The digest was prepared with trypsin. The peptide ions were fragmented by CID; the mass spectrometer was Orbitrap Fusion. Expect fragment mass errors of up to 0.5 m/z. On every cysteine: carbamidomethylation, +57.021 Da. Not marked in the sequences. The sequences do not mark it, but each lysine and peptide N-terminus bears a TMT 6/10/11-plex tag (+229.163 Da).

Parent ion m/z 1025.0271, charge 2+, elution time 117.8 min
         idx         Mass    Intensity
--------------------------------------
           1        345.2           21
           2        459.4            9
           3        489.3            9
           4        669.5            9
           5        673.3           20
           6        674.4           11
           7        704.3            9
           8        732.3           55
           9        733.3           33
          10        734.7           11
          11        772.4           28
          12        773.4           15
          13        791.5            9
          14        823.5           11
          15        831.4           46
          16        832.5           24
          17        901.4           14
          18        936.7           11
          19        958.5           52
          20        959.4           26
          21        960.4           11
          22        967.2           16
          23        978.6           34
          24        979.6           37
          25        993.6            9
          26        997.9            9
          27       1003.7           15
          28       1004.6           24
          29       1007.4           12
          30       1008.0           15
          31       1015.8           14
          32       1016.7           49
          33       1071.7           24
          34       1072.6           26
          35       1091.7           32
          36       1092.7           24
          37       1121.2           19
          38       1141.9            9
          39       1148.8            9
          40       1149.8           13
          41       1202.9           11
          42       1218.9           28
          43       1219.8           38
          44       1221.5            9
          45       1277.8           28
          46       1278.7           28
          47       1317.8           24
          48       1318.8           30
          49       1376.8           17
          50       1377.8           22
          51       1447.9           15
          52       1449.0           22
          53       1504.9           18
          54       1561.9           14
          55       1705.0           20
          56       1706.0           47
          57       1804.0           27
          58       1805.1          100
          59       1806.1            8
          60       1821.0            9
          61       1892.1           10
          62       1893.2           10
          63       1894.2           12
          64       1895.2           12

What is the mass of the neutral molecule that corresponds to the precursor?
2048.040 Da, where the mass equals 2 times (m/z − 1.00728).

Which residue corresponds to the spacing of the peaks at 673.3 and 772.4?
Subtraction gives 99.1, which matches the residue mass of valine (V) (99.1).

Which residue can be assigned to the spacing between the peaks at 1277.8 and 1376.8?
The match is valine (V): gap 99.0, residue mass 99.1.

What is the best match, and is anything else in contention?
DGGSGEVFLGEVAIQDAR, probability 0.99

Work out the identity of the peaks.
ion	m/z
b1	345.2
b3	459.4
y4	489.3
y6	673.3
y6 iso1	674.4
a6	704.3
b6	732.3
b6 iso1	733.3
y7	772.4
y7 iso1	773.4
b7	831.4
b7 iso1	832.5
y8	901.4
y9	958.5
y9 iso1	959.4
b8	978.6
y10	1071.7
b9	1091.7
b9 iso1	1092.7
b10	1148.8
y11	1218.9
b11	1277.8
b11 iso1	1278.7
y12	1317.8
b12	1376.8
b13	1447.9
y17	1705.0
b16	1804.0

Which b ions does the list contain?
b1, b3, b6, b7, b8, b9, b10, b11, b12, b13 and b16.

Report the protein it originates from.
Pyruvate, phosphate dikinase (PPDK, A0SNX6), residues 494 to 511.

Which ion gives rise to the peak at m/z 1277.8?
m/z: 1277.8 | Ion: b11 | Description: the first 11 residues (DGGSGEVFLGE), charge 1+